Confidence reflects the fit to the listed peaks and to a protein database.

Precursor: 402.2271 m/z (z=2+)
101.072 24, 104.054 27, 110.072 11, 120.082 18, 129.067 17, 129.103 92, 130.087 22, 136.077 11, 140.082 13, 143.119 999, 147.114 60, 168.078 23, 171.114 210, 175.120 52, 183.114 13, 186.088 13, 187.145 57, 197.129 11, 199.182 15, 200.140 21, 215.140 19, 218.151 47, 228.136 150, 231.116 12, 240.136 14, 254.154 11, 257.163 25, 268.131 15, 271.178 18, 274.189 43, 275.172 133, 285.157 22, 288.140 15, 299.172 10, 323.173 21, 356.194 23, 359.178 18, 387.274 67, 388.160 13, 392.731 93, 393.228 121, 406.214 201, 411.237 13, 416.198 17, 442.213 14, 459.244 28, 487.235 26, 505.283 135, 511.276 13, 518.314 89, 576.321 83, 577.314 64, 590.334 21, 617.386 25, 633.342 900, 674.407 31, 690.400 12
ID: GLGAVMGAK
ID confidence: 99%
Other possibilities: n/a
Chemical formula: C34H62N10O10S
Share of listed intensity explained: 76%
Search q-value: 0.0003
Protein: Aldehyde ferredoxin oxidoreductase (C3Y92_00790, A0A4V0YQC8)
Location: 188-196
Neutral mass: 802.440 Da
Peptide ends: one end was not made by the enzyme
Residues whose order the peaks leave open: G1-L2
Fragment assignments: {"147.11": "y1 +K", "218.15": "y2 +A", "275.17": "y3 +G", "406.21": "y4 +M", "505.28": "y5 +V", "576.32": "y6 +A", "633.34": "y7 +G", "171.11": "b2 +GL", "228.14": "b3 +G", "299.17": "b4 +A", "129.10": "y1-H2O", "130.09": "y1-NH3", "257.16": "y3-H2O", "511.28": "b6-H2O", "143.12": "a2", "200.14": "a3", "271.18": "a4", "101.07": "int(GA-CO)", "129.07": "int(GA)", "231.12": "int(VM)", "288.14": "int(VMG)", "359.18": "int(GAVM)", "104.05": "Imm-M"}

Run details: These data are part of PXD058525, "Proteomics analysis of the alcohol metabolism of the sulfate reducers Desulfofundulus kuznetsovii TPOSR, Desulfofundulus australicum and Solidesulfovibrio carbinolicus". Enzyme used for proteolysis: trypsin. MS instrument: Orbitrap Exploris 480 | fragmentation: HCD.